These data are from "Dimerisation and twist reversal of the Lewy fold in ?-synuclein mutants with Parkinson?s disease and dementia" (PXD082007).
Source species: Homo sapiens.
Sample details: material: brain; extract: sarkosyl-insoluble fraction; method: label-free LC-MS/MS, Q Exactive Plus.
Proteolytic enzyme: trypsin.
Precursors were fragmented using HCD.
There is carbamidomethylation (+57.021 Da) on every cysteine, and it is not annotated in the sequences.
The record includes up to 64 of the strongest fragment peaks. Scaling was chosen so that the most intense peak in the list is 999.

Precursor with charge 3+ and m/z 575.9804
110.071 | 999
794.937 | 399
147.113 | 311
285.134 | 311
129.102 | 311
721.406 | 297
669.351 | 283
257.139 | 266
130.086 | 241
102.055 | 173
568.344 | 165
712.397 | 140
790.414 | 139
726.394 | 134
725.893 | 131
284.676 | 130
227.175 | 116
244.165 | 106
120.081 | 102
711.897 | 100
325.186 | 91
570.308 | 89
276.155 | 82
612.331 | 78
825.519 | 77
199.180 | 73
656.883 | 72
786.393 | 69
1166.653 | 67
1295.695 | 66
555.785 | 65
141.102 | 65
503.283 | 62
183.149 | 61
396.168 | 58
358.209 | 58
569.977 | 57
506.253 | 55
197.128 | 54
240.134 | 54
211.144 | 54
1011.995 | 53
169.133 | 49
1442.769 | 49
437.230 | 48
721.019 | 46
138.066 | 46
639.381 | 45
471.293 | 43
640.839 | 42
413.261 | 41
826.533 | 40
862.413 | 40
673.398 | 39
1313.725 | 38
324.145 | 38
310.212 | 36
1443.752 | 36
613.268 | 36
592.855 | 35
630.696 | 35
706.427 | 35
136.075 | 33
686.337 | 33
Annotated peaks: 147.113 [y1 +K] | 276.155 [y2 +E] | 503.283 [y5 +GGL] | 592.855 [y11++] | 656.883 [y12++ +Q] | 721.406 [y13++ +E] | 794.937 [y14++ +F] | 285.134 [b2 +HF] | 613.268 [b5 +EQA] | 506.253 [b8++ +IER] | 555.785 [b9++ +V] | 612.331 [b10++ +I] | 640.839 [b11++ +G] | 669.351 [b12++ +G] | 725.893 [b13++ +L] | 790.414 [b14++ +E] | 129.102 [y1-H2O] | 130.086 [y1-NH3] | 712.397 [y13-H2O++] | 396.168 [b3-H2O] | 257.139 [a2] | 569.977 [precursor-H2O+++] | 570.308 [precursor-NH3+++] | 102.055 [immonium E] | 110.071 [immonium H] | 120.081 [immonium F] | 726.394 [b13++ isotope]
Best hit: HFEQAIERVIGGLEK (0.99)
Modified residues: none | Error: -0.9 ppm | Explained intensity: 69% | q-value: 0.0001 | From protein: Mitochondrial inner membrane m-AAA protease component AFG3L2 (AFG3L2, Q9Y4W6) | Order not shown by the fragments: I6-R8